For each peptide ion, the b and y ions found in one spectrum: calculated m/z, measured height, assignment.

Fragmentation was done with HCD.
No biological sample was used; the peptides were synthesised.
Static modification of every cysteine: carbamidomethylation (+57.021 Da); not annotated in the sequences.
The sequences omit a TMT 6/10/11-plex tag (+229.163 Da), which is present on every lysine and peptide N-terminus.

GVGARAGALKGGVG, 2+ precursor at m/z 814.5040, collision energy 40
<pre>
670.4198: 999 = b5+
1453.9004: 899 = b12+
727.4538: 739 = b12++
386.2601: 589 = b2+
287.1917: 559 = b1+
958.5883: 430 = y9+
646.4086: 400 = y5+
443.2816: 350 = b3+
514.3187: 310 = b4+
887.5512: 270 = y8+
982.5995: 260 = b9+
698.9431: 200 = b11++
671.4119: 160 = y13++
1242.7479: 160 = y12+
869.5154: 140 = b8+
</pre>

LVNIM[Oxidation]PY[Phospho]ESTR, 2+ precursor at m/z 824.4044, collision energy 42
<pre>
343.2543: 999 = b1+
556.3656: 739 = b3+
175.1190: 480 = y1+
442.3227: 470 = b2+
363.1987: 310 = y3+
669.4497: 280 = b4+
832.3237: 210 = y6+
276.1666: 180 = y2+
492.2412: 50 = y4+
816.4851: 40 = b5+
</pre>

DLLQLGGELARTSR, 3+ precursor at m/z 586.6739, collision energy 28
<pre>
352.2141: 999 = y6++
699.4238: 903 = b4+
571.3653: 867 = b3+
175.1190: 722 = y1+
707.4122: 614 = y13++
345.1971: 554 = b1+
458.2812: 518 = b2+
792.4514: 337 = b13++
650.8702: 265 = y12++
594.3282: 205 = y11++
473.7569: 180 = y9++
1055.5934: 156 = b8+
262.1510: 144 = y2+
363.1987: 144 = y3+
530.2989: 120 = y10++
698.4115: 120 = b11++
812.5079: 96 = b5+
445.2462: 72 = y8++
</pre>

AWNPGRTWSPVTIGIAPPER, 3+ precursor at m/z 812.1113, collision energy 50
<pre>
175.1190: 999 = y1+
301.2073: 889 = b1+
601.3296: 859 = b3+
498.2671: 539 = y4+
487.2866: 410 = b2+
739.4097: 190 = y7+
569.3042: 160 = y5+
643.3356: 150 = b9++
401.2143: 140 = y3+
755.4038: 130 = b5+
741.3962: 110 = b11++
1149.6626: 100 = y11+
456.2561: 90 = b6++
852.4938: 80 = y8+
953.5414: 80 = y9+
682.3882: 60 = y6+
791.9200: 60 = b12++
698.3823: 50 = b4+
1236.6947: 50 = y12+
304.1616: 40 = y2+
599.8196: 40 = b8++
691.8620: 40 = b10++
506.7799: 30 = b7++
1422.7739: 30 = y13+
911.5049: 20 = b6+
1382.7167: 20 = b10+
370.2085: 10 = y7++
</pre>

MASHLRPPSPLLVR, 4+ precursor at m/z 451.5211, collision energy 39
<pre>
387.2714: 999 = y3+
519.2798: 729 = b3+
500.3555: 689 = y4+
603.8344: 649 = b9++
175.1190: 639 = y1+
597.4083: 559 = y5+
432.2478: 549 = b2+
341.5304: 390 = b7+++
463.2656: 370 = b6++
361.2107: 350 = b1+
574.3691: 340 = y10++
274.1874: 300 = y2+
328.6730: 240 = b4++
878.5458: 230 = y8+
309.1795: 200 = b6+++
402.8920: 150 = b9+++
656.3387: 150 = b4+
511.7920: 140 = b7++
299.2078: 120 = y5++
517.8271: 110 = y9++
642.8986: 90 = y11++
684.4403: 90 = y6+
439.7766: 70 = y8++
708.9028: 60 = b11++
781.4930: 60 = y7+
428.9348: 50 = y11+++
385.2151: 40 = b5++
435.2429: 40 = b10+++
560.3184: 40 = b8++
686.4146: 40 = y12++
769.4228: 40 = b5+
721.9332: 30 = y13++
373.8813: 20 = b8+++
925.5239: 20 = b6+
</pre>

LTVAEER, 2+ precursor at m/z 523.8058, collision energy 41
<pre>
175.1190: 999 = y1+
304.1616: 919 = y2+
614.4075: 639 = b4+
543.3704: 569 = b3+
743.4501: 509 = b5+
444.3019: 440 = b2+
343.2543: 330 = b1+
704.3574: 330 = y6+
603.3097: 100 = y5+
504.2412: 90 = y4+
433.2041: 40 = y3+
</pre>

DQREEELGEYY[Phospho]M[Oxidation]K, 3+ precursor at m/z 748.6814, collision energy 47
<pre>
345.1971: 999 = b1+
376.2757: 559 = y1+
508.7459: 400 = b6++
658.3200: 360 = b9++
444.2246: 280 = b5++
593.7987: 210 = b8++
315.1821: 180 = b3++
473.2557: 170 = b2+
379.7034: 110 = b4++
565.2880: 90 = b7++
739.8517: 90 = b10++
1315.6327: 70 = b9+
1016.4846: 60 = b6+
629.3568: 50 = b3+
887.4420: 50 = b5+
523.3112: 40 = y2+
758.3994: 40 = b4+
1186.5901: 40 = b8+
861.3665: 30 = b11++
1129.5687: 20 = b7+
558.2377: 10 = y6++
766.3408: 10 = y3+
</pre>